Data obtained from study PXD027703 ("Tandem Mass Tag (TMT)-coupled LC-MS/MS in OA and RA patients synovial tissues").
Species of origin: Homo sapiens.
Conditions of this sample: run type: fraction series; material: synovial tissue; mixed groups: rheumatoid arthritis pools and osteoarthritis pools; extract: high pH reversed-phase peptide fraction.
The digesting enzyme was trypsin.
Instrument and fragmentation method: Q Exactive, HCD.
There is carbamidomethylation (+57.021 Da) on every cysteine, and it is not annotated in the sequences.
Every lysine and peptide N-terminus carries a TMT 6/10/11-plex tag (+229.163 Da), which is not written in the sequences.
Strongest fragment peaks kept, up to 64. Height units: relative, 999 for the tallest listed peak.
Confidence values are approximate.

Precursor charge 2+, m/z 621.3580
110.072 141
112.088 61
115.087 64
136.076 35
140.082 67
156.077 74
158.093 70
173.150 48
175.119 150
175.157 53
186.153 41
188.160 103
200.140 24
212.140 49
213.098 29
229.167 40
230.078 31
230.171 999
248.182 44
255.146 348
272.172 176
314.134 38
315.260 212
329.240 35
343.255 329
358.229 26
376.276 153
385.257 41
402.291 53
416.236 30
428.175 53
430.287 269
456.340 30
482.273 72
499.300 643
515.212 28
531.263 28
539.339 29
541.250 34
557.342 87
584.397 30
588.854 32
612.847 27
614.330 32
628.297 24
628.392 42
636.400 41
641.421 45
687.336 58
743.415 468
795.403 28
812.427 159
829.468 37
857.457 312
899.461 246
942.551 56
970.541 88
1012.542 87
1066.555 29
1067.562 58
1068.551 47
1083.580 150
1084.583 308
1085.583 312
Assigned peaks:
mz,ion
175.119,y1
272.172,y2
385.257,y3
499.300,y4
614.330,y5
812.427,y7
899.461,y8
343.255,b1
430.287,b2
628.392,b4
743.415,b5
857.457,b6
970.541,b7
158.093,y1-NH3
255.146,y2-NH3
482.273,y4-NH3
795.403,y7-NH3
315.260,a1
402.291,a2
829.468,a6
942.551,a7
612.847,parent-NH3^2
230.078,internal DN
314.134,internal PTD
428.175,internal PTDN
112.088,imm(R-NH3)
230.171,whole tag
Best hit: LSPTDNLPR [high, 99%]
Modified residues: only the fixed ones
Elemental formula: C51[13C]4H93N14[15N]O17
Share of listed intensity explained: 67%
Cleavages seen: 7 of 8
Species: Homo sapiens
Measured neutral mass: 1240.701 Da
Residues whose order the peaks leave open: P3-T4